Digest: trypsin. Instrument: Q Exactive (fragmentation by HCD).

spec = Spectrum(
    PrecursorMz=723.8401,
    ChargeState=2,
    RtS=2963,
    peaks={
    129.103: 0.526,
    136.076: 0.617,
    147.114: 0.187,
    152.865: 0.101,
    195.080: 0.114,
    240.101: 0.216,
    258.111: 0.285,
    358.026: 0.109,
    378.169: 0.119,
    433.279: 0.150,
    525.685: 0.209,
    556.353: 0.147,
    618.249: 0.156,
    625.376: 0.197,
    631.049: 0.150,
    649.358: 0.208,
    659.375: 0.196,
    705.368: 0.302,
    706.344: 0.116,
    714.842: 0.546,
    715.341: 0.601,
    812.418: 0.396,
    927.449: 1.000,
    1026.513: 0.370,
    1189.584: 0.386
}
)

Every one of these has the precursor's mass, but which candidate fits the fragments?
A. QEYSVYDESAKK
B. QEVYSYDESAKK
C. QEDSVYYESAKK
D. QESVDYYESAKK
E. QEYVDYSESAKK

E - QEYVDYSESAKK. Matched fragment ions of the b and y series: 5 for A, 5 for B, 4 for C, 4 for D and 8 for E.

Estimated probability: 90%
Fragment matches:
129.103,y1-H2O
136.076,immonium Y
147.114,y1
240.101,b2-H2O
258.111,b2
378.169,int. YVD
433.279,y4
618.249,b5-NH3
649.358,y6
714.842,prec-H2O^2
715.341,prec-H2O^2 13C
812.418,y7
927.449,y8
1026.513,y9
1189.584,y10